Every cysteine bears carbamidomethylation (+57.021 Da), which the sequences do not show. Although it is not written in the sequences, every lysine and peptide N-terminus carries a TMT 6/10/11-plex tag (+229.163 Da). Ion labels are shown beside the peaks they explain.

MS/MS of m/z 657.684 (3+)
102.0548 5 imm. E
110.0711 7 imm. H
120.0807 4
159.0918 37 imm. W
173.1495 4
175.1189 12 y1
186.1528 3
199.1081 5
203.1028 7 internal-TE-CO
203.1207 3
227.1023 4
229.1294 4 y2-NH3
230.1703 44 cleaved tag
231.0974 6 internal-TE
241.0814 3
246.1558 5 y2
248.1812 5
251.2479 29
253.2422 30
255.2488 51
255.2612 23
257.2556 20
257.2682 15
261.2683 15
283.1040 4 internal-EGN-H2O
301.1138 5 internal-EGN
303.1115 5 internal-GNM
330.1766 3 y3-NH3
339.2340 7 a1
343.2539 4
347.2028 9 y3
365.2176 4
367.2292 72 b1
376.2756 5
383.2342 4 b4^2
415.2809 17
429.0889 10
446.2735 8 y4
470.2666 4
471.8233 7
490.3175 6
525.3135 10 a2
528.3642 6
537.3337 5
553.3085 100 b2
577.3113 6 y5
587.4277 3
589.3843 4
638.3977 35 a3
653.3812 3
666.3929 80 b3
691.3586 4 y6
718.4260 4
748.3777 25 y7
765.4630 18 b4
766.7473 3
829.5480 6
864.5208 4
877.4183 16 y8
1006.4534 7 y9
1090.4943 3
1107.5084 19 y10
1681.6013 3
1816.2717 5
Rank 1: HWLVVTEEGNMVTAR, high, 99%
Chemical formula: C84[13C]4H140N23[15N]O25S; Calculated monoisotopic mass: 1970.0247 Da; Explained intensity: 64%; Backbone bonds with an ion: 14 of 14; Taxon: Cyprinodon variegatus; Neutral mass: 1970.030 Da

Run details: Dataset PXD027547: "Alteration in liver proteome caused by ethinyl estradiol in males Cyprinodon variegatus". The biological source of the sample is Cyprinodon variegatus. Recorded for this sample: run type: fraction series; material: liver; sex: male; TMT mix: 5 ethinyl estradiol 100 ng/L pools and 5 solvent control (DMSO) pools; time: 7 days exposure. Proteins were proteolysed with trypsin. Spectrometer: LTQ Orbitrap Elite.